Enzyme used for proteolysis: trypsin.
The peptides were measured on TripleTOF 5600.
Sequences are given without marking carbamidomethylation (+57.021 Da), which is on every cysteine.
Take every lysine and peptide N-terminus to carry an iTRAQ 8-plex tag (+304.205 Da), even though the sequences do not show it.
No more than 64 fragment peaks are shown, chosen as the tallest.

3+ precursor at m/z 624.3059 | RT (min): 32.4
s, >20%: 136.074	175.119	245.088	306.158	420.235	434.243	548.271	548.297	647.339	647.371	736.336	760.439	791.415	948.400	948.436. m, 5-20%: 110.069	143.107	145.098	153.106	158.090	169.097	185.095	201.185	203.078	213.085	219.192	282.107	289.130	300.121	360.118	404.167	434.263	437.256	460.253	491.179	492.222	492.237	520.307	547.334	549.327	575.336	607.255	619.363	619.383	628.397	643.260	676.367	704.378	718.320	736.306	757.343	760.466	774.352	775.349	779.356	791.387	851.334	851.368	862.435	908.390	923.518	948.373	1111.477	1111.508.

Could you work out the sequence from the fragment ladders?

The precursor is at m/z 624.3059, its charge is 3+, and its neutral mass is 1869.896 Da.

The y series is read from the C-terminus and starts from water plus a proton (19.018):
y1 175.119: +156.101 = R
y2 306.158: +131.039 = M
y(n) 736.336: +430.178 = a gap (residues unknown)
y(n) 851.368: +115.032 = D
y(n) 1111.477: +260.109 = a gap that may be L/I + M(+15.99), or P + Y (this step gives no order)
The whole peptide (MH+) lies 759.43 above the last y ion, matching a gap (residues unknown)

Start at 1.007 (a proton) and follow the b series from the N-terminus:
b1 420.235: +419.228 = D with the terminal +304.21
b2 548.297: +128.062 = Q
b3 647.371: +99.074 = V
b4 760.439: +113.068 = L/I
b5 923.518: +163.079 = Y

Given the precursor mass, the b ion at 923.518 and the y ion at 851.368 break bonds that are 97.02 apart: P

These singly charged ions give only part of the sequence: DQVLYPD[430.178]MR. I and L are not distinguished.

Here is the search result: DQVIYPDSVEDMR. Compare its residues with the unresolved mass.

SVED weighs 430.170, for the gap of 430.178.
Its calculated mass is 1869.909 Da, and the precursor gives 1869.896.

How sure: high
Identified fragments: 136.074 -> Y immonium, 158.090 -> y1-NH3, 175.119 -> y1, 282.107 -> int. PDS-H2O, 289.130 -> y2-NH3, 300.121 -> int. PDS, 306.158 -> y2, 404.167 -> y3-NH3, 420.235 -> b1, 520.307 -> a2, 548.297 -> b2, 619.363 -> a3, 643.260 -> int. PDSVED, 647.371 -> b3, 718.320 -> y6-H2O, 736.336 -> y6, 760.439 -> b4, 851.368 -> y7, 923.518 -> b5, 948.400 -> y8, 1111.477 -> y9